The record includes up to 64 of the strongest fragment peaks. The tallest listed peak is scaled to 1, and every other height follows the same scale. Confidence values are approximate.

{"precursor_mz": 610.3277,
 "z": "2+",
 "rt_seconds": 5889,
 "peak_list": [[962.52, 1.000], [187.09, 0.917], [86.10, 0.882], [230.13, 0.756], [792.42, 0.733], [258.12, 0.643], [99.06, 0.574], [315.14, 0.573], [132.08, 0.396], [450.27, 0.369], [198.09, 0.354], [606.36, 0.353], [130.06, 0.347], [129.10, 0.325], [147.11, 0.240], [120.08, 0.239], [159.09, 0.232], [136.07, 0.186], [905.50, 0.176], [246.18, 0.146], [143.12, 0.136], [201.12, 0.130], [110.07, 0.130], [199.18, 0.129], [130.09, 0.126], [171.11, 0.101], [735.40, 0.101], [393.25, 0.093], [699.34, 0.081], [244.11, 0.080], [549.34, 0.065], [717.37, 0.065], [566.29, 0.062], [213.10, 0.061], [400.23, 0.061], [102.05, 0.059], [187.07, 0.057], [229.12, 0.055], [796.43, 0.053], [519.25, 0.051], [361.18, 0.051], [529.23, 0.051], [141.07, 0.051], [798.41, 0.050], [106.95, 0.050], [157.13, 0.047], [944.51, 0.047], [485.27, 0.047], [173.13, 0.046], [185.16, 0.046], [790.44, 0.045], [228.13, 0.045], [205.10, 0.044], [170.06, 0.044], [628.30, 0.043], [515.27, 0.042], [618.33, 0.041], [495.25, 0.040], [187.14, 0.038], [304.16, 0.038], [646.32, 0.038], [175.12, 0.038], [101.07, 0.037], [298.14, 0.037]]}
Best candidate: AWGLGEGVGFVK
P(correct): 0.99
PTMs: none; Mass error: +0.9 ppm; Backbone bonds with an ion: 10 of 11; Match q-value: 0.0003; Measured neutral mass: 1218.641 Da
Fragment annotation: 86.10: imm(L/I), 102.05: imm(E), 120.08: imm(F), 129.10: y1-H2O, 130.09: y1-NH3, 143.12: int. GL-CO, 147.11: y1, 159.09: imm(W), 171.11: int. GL, 187.07: int. GE, 205.10: int. GF, 228.13: int. GLG, 230.13: a2, 246.18: y2, 258.12: b2, 304.16: int. VGF, 315.14: b3, 361.18: int. GVGF, 393.25: y3, 450.27: y4, 549.34: y5, 566.29: y11-NH3++, 606.36: y6, 735.40: y7, 792.42: y8, 905.50: y9, 944.51: y10-H2O, 962.52: y10

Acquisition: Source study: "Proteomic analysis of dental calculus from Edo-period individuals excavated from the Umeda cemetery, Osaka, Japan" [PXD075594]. Experimental condition: organism: Homo sapiens; material: dental calculus (archaeological). The peptides come from proteins digested with trypsin. Instrument: Q Exactive Plus; fragmentation: HCD.